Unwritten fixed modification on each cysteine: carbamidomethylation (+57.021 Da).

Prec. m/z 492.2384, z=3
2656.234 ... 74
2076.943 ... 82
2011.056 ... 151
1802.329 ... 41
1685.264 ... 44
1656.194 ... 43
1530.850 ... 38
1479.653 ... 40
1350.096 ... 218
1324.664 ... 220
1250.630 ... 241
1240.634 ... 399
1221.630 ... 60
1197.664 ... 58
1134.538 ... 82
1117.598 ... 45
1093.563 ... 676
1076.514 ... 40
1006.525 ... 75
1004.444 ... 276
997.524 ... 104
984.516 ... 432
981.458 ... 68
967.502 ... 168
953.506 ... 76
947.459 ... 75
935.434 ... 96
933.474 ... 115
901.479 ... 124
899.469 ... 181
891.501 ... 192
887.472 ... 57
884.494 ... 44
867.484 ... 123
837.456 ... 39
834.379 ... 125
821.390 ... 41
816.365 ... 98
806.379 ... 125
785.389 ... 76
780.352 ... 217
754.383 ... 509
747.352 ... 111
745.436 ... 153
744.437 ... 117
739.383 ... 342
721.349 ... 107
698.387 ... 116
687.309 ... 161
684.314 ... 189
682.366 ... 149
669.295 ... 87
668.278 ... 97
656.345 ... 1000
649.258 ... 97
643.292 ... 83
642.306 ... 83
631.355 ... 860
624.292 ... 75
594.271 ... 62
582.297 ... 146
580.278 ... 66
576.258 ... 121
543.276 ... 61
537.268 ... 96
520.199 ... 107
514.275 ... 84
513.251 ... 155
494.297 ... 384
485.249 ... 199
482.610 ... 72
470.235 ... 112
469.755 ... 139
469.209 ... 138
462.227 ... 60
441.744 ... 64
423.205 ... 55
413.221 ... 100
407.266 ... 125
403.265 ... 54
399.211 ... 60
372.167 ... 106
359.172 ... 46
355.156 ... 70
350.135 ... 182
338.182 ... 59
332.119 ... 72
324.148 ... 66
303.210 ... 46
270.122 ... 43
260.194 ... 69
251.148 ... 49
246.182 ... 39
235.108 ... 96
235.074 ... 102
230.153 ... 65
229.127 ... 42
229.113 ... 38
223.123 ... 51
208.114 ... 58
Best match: SM[Oxidation]FSDFLHSFLK (99%)
Modifications: oxidation on M2
Calculated monoisotopic mass: 1473.6962 Da
Backbone bonds with an ion: 9 of 11
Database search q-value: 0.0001
From protein: Nuclear pore complex protein Nup107 (Nup107, Q8BH74)
Protein's organism: Mus musculus
Precursor neutral mass: 1473.693 Da
Peptide ends: one end was not made by the enzyme
Order taken from the database: S1-M2, L11-K12
Fragment matches:
- b2, 235.074
- y2, 260.194
- int(LHS), 338.182
- int(FSD), 350.135
- int(HSF), 372.167
- y3, 407.266
- int(FLHS), 485.249
- y4, 494.297
- b5-CH4SO, 520.199
- y5, 631.355
- y6, 744.437
- b7-CH4SO, 780.352
- y7, 891.501
- b9-CH4SO, 1004.444
- y8, 1006.525
- y9, 1093.563
- y10, 1240.634

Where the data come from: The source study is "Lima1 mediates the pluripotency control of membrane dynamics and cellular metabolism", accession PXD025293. The biological material was derived from Mus musculus. Recorded for this sample: treatment: proximity-dependent biotinylation of Lima1 interactors; extract: anti-biotin antibody enrichment of biotinylated peptides. The enzyme used for digestion was trypsin. Measured on timsTOF Pro. Processing: isotope clusters collapsed and converted to charge 1; other peaks left as measured.